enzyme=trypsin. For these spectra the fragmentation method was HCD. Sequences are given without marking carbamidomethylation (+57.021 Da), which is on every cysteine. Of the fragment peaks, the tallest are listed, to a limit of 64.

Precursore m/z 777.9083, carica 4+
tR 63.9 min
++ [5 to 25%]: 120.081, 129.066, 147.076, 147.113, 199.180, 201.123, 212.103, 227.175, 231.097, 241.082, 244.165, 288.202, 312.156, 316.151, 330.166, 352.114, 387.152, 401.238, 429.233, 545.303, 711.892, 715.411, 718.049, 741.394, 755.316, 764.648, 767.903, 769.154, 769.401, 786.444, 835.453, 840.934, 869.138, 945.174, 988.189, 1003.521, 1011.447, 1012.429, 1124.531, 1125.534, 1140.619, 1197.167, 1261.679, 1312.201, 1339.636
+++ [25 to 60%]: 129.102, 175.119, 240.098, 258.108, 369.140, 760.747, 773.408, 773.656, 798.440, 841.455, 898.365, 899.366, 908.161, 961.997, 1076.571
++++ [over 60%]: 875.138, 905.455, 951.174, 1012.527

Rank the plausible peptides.
1) EQEVTELKKTLEEETRIHEAAVQELR (very high)

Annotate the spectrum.
y1 175.119, y2 288.202, y4 545.303, y6 715.411, y7 786.444, y12(2+) 711.892, y14(2+) 840.934, y15(2+) 905.455, y16(2+) 961.997, y17(2+) 1012.527, y18(2+) 1076.571, y18(3+) 718.049, y19(2+) 1140.619, y19(3+) 760.747, y20(2+) 1197.167, y20(3+) 798.440, y21(2+) 1261.679, y21(3+) 841.455, y22(2+) 1312.201, y22(3+) 875.138, y23(3+) 908.161, y24(3+) 951.174, b2 258.108, b3 387.152, y13-17(2+) 767.903, y17-18(2+) 1003.521, b2-18 240.098, b2-17 241.082, b3-18 369.140, precursor-18(4+) 773.408, precursor-17(4+) 773.656, internal VT 201.123, internal TE 231.097, internal EVT-18 312.156, internal EVT 330.166

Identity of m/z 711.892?
m/z: 711.892 | Ion: y12(2+) | Description: the last 12 residues (TRIHEAAVQELR), charge 2+